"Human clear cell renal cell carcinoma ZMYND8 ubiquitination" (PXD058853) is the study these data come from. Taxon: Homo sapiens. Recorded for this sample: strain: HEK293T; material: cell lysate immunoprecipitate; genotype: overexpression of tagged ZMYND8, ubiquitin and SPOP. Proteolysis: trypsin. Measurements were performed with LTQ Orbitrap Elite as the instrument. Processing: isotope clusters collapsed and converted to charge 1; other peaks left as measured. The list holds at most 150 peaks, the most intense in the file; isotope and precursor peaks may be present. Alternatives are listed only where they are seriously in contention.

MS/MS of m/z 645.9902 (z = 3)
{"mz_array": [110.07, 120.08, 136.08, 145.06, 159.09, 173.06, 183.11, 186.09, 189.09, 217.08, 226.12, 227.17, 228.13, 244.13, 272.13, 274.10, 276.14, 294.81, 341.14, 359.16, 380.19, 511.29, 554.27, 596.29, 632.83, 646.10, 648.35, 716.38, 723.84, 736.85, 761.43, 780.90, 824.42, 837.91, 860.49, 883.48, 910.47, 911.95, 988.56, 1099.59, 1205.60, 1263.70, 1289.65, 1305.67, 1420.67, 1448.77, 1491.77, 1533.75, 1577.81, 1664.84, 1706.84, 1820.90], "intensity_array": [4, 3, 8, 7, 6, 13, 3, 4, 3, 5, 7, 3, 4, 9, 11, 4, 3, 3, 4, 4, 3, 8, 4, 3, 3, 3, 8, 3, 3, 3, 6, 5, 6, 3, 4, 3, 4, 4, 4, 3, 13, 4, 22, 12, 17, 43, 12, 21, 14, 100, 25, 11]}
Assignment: DGVSEGQFQQVLHHELL
ID confidence: 0.99
Mods: none; Calculated monoisotopic mass: 1934.9486 Da; Protein match: Protein argonaute-2 (AGO2, Q9UKV8); Position in protein: 669-685; Observed mass: 1934.949 Da; Stretches of unproven order: D1-G2, G6-Q7, F8-Q9, H14-L17
Peaks accounted for:
mz,ion
511.29,y4
648.35,y5
761.43,y6
860.49,y7
988.56,y8
1263.70,y10
1448.77,y12
1577.81,y13
1664.84,y14
173.06,b2
272.13,b3
359.16,b4
1099.59,y9-NH3
716.38,y12-NH3 2+
780.90,y13-NH3 2+
824.42,y14-NH3 2+
341.14,b4-H2O
145.06,a2
244.13,a3
186.09,internal GQ
189.09,internal SE-CO
217.08,internal SE
228.13,internal QV
274.10,internal SEG
380.19,internal HEL
110.07,imm. H
120.08,imm. F